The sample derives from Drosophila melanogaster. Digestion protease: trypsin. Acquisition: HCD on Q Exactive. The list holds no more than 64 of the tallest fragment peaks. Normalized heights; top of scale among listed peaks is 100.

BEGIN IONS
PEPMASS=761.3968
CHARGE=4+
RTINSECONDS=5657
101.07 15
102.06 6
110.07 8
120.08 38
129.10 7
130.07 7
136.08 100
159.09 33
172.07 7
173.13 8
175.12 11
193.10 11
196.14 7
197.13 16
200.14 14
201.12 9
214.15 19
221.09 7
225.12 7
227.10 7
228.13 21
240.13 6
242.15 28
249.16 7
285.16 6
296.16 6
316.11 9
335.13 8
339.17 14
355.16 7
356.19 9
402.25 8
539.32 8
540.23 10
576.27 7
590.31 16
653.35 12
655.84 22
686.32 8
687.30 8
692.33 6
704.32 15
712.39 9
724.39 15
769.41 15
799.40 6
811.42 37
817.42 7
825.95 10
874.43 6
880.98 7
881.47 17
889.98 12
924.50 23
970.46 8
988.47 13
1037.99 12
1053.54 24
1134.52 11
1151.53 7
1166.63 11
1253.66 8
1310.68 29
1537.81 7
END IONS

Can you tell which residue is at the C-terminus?
R (arginine).

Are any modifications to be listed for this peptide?
No, none.

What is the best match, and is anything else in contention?
QLAEDFLGNYIQINIGSLELSANHNIR, very high, 99%

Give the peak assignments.
101.07 -> a1; 102.06 -> E immonium; 110.07 -> H immonium; 120.08 -> F immonium; 136.08 -> Y immonium; 172.07 -> int(GN); 173.13 -> int(SL-CO); 175.12 -> y1; 200.14 -> int(IN-CO); 201.12 -> int(SL); 214.15 -> a2; 225.12 -> b2-NH3; 228.13 -> int(IN); 242.15 -> b2; 285.16 -> int(LGN); 296.16 -> b3-NH3; 316.11 -> int(AED); 335.13 -> int(GNY); 356.19 -> int(QIN); 402.25 -> y3; 540.23 -> b5-NH3; 653.35 -> y5; 655.84 -> y12++; 686.32 -> b6-H2O; 687.30 -> b6-NH3; 704.32 -> b6; 712.39 -> y13++; 724.39 -> y6; 769.41 -> y14++; 799.40 -> b7-H2O; 811.42 -> y7; 817.42 -> b7; 825.95 -> y15++; 874.43 -> b8; 880.98 -> y16-H2O++; 881.47 -> y16-NH3++; 889.98 -> y16++; 924.50 -> y8; 970.46 -> b9-H2O; 988.47 -> b9; 1053.54 -> y9; 1134.52 -> b10-NH3; 1151.53 -> b10; 1166.63 -> y10; 1253.66 -> y11; 1310.68 -> y12; 1537.81 -> y14

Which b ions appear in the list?
b2, b6, b7, b8, b9 and b10.

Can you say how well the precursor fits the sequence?
Error +0.3 ppm vs. calculated m/z 761.3965.

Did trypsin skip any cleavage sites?
Count: 0.

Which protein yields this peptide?
ATP-dependent RNA helicase p62 (Rm62, P19109), residues 475 to 501; number of other genes with the same peptide: 1.